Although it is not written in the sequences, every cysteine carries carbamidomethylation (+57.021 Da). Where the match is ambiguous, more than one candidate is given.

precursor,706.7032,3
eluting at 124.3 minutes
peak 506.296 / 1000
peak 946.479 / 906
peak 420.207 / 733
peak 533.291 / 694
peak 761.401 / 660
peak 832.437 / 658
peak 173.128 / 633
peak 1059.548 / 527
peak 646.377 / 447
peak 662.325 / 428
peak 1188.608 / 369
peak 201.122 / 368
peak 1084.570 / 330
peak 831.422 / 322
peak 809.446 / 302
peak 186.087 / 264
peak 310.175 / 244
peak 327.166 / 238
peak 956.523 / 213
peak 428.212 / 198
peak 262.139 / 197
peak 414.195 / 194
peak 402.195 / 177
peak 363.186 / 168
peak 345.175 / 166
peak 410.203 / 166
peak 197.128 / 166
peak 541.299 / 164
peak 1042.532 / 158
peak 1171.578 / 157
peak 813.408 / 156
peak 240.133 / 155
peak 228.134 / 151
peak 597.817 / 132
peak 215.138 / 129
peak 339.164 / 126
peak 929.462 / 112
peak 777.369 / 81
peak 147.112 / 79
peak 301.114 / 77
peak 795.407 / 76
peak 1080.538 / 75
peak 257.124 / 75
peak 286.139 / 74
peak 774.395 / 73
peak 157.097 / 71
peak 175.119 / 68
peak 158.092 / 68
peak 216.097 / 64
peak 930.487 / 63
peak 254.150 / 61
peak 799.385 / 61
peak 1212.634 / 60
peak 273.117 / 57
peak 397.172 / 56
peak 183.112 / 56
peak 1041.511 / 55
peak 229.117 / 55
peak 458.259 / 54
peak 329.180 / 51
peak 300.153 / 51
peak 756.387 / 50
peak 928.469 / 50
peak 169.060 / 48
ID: LSGSLTSQGVELNADILGTDK (0.99)
Modified residues: none | Calculated monoisotopic mass: 2117.0852 Da | Precursor mass error: +1.2 ppm | Intensity explained: 74% | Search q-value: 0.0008 | Neutral mass: 2117.088 Da
Assigned peaks: y1 (147.112); int GV (157.097); int QG-CO (158.092); a2 (173.128); b2-H2O (183.112); int QG (186.087); int LT-H2O (197.128); b2 (201.122); int LT (215.138); int SQ (216.097); int LN (228.134); int VE (229.117); b3-H2O (240.133); y2 (262.139); int SQG (273.117); int GVE (286.139); int ADI (300.153); int NAD (301.114); b4-H2O (327.166); b4 (345.175); y3 (363.186); y4-H2O (402.195); int QGVE (414.195); y4 (420.207); int ELNA (428.212); b5 (458.259); y5 (533.291); b6-H2O (541.299); y6 (646.377); b8-H2O (756.387); y7 (761.401); b8 (774.395); b9-H2O (813.408); b9 (831.422); y8 (832.437); y9-H2O (928.469); y9-NH3 (929.462); b10 (930.487); y9 (946.479); b11-H2O (1041.511); y10-NH3 (1042.532); p(2+) (1059.548); y11-NH3 (1171.578); y11 (1188.608)

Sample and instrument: Protein digestion was performed with trypsin. Instrument used: Q Exactive Plus.